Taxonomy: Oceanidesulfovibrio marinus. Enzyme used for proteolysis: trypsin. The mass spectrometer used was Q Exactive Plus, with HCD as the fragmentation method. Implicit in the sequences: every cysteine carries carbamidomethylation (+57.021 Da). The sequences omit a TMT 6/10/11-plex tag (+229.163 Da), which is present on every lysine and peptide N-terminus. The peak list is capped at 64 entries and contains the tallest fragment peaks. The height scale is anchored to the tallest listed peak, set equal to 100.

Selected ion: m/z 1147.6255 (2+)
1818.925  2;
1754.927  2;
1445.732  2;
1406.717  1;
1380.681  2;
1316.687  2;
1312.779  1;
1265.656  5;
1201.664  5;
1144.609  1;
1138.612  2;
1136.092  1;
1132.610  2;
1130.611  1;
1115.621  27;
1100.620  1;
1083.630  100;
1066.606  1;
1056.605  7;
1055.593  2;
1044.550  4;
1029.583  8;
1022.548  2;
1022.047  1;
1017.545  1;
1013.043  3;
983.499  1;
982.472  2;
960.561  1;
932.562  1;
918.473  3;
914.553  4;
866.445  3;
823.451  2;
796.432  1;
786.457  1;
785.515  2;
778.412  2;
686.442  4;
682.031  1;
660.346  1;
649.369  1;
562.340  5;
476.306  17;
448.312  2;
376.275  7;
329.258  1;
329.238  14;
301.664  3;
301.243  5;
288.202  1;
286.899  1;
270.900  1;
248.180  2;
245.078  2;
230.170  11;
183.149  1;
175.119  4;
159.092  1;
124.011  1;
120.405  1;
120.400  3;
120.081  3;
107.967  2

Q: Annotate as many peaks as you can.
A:
mz,ion
376.28,y1 +K
562.34,y3 +GE
778.41,y5 +SE
982.47,y7 +GM(ox)
1265.66,y10 +ALV
1380.68,y11 +N(deam)
1818.93,y15
983.50,y16(2+) +F
329.24,b1 +V
476.31,b2 +F
686.44,b4 +PI
785.52,b5 +V
914.55,b6 +E
1029.58,b7 +N(deam)
1100.62,b8 +A
1312.78,b10 +LV
918.47,y7-64
1017.55,y8-64
1201.66,y10-64
1316.69,y11-64
1445.73,y12-64
1754.93,y15-64
301.24,a1
448.31,a2
1115.62,prec-64(2+)
1138.61,prec-18(2+)
120.08,immonium F
230.17,cleaved tag

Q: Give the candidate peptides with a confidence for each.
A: VFPIVEN(deam)ALVGM(ox)SEGEK
Certainty: 0.98

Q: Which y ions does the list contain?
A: y1, y3, y5, y7, y10, y11, y15 and y16.

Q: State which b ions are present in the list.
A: b1, b2, b4, b5, b6, b7, b8 and b10.